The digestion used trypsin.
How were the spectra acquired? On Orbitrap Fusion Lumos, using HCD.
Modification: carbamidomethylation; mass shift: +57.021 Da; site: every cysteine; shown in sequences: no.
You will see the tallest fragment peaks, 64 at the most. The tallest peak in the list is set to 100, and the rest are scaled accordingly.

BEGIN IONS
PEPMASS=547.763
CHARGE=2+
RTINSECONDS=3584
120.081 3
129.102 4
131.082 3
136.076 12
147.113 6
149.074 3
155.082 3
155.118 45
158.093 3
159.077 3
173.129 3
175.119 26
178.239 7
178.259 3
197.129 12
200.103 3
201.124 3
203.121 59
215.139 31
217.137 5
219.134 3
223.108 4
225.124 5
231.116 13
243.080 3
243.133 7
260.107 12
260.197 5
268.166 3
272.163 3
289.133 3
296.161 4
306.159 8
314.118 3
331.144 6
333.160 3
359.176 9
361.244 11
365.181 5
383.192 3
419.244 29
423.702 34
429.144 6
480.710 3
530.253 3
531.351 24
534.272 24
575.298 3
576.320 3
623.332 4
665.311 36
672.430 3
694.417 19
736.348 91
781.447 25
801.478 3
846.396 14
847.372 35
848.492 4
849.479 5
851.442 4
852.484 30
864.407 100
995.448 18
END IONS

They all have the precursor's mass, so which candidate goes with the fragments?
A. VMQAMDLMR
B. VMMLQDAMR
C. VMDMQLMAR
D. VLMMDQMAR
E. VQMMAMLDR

Choice A (VMQAMDLMR). The matched b and y ions number 11 for A, 5 for B, 4 for C, 2 for D and 5 for E.

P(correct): 99%
Peak labels: 158.093 -> y1-NH3 | 175.119 -> y1 | 200.103 -> int(QA) | 203.121 -> a2 | 231.116 -> b2 | 260.107 -> int(MQ) | 289.133 -> y2-NH3 | 306.159 -> y2 | 331.144 -> int(MQA) | 333.160 -> y5 2+ | 359.176 -> b3 | 419.244 -> y3 | 423.702 -> y7-H2O 2+ | 534.272 -> y4 | 665.311 -> y5 | 736.348 -> y6 | 846.396 -> y7-H2O | 864.407 -> y7 | 995.448 -> y8
Probable co-eluting peptide: ELASYGITLK, charge 2, m/z 547.81; its peaks: 147.113 -> y1 | 243.133 -> b2 | 260.197 -> y2 | 361.244 -> y3 | 531.351 -> y5 | 694.417 -> y6 | 781.447 -> y7 | 852.484 -> y8